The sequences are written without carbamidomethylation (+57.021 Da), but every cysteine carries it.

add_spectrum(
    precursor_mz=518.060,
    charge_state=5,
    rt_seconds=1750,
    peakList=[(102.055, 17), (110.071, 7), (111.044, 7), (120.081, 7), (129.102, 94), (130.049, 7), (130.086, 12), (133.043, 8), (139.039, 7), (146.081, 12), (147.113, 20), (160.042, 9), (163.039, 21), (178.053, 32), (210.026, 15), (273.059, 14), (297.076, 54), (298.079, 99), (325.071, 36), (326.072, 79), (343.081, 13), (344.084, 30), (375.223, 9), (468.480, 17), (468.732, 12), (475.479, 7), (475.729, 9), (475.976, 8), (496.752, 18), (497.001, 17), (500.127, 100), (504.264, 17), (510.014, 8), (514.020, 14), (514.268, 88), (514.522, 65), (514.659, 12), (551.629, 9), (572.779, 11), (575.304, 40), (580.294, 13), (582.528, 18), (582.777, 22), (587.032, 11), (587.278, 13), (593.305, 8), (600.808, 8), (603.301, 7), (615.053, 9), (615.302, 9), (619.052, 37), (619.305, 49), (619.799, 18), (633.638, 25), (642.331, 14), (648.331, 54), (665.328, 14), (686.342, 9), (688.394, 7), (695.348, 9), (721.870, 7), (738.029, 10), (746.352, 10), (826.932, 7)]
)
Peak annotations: 147.113 -> y1+, 375.223 -> y3+, 504.264 -> y4+, 575.304 -> y5+, 688.394 -> y6+, 600.808 -> y10++, 665.328 -> y11++, 721.870 -> y12++, 826.932 -> y14++, 551.629 -> y14+++, 572.779 -> b9++, 580.294 -> b14+++, 633.638 -> b15+++, 738.029 -> b18+++, 129.102 -> y1-H2O+, 130.086 -> y1-NH3+, 514.659 -> prec-NH3^5, 102.055 -> imm(E), 110.071 -> imm(H), 133.043 -> imm(C(cam))
Proposed peptides:
1. LKECCDKPLLEKSHCIAEVEK 99%
Modified residues: only the fixed ones
Chemical formula: C109H184N30O36S3
Matched intensity: 24%
Cleavages seen: 10 of 20
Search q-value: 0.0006
Protein match: Albumin (ALB, P02769)
Residues: 298-318
Taxon: Bos taurus
Residues whose order the peaks leave open: L1-K7, P8-L9, K12-H14, V19-E20

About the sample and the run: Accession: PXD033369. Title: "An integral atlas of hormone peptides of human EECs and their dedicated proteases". Sampled organism(s): Homo sapiens. Recorded for this sample: genotype: CPE knockout. These are peptides measured without any protease digest. The mass spectrometer was Orbitrap Exploris 480.